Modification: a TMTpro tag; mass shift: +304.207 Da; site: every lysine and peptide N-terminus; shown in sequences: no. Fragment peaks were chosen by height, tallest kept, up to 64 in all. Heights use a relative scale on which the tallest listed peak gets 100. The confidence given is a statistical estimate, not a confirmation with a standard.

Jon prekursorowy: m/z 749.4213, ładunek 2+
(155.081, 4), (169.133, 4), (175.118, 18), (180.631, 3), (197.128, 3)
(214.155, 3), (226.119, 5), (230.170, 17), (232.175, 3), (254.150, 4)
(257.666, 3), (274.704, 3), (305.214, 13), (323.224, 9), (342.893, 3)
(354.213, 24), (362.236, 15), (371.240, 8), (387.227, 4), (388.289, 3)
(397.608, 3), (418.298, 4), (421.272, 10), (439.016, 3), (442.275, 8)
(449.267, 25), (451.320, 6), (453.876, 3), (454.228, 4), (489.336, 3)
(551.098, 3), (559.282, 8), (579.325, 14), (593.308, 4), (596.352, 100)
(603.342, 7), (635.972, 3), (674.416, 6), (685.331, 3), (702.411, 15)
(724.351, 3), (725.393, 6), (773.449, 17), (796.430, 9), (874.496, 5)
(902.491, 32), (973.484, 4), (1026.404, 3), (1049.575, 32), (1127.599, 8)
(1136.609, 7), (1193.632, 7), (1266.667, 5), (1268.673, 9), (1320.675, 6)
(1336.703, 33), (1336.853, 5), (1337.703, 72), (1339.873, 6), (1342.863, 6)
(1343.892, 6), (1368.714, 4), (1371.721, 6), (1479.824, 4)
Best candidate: GSPGVAEPGAPVR
Confidence: 99%
Modifications: only the fixed ones; Molecular formula: C59[13C]7H109N17[15N]2O20; Precursor mass error: +0.6 ppm; Intensity explained: 59%; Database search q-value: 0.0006; From protein: Solute carrier family 35 (UDP-N-acetylglucosamine (UDP-GlcNAc) transporter), member 3 (Slc35a3, E9Q3V2); Taxon: Mus musculus; Observed mass: 1496.828 Da; Cleavage: one end was not made by the enzyme
Peak identities:
mz,ion
155.08,internal PG
169.13,internal PV-CO
175.12,y1
197.13,internal PV
226.12,internal PGA
254.15,internal PGV
305.21,whole tag
354.21,y3-NH3
362.24,b1
371.24,y3
421.27,a2
442.28,y4
449.27,b2
454.23,internal PGVAE
579.33,y6-NH3
596.35,y6
603.34,b4
674.42,a5
702.41,b5
725.39,y7
773.45,b6
796.43,y8
874.50,a7
902.49,b7
1049.58,y11
1127.60,b10
1136.61,y12

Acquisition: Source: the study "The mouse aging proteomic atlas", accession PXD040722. Species: Mus musculus. Tissue pulverised in liquid nitrogen; whole-tissue lysate in Laemmli buffer or low-soluble fraction after SDS/water washes; S-Trap trypsin digestion, TMT16plex labelling, high-pH RP fractionation; nano-LC C18 on Orbitrap Fusion Lumos, positive DDA. Enzyme: trypsin. Mass spectrometer: Orbitrap Fusion Lumos.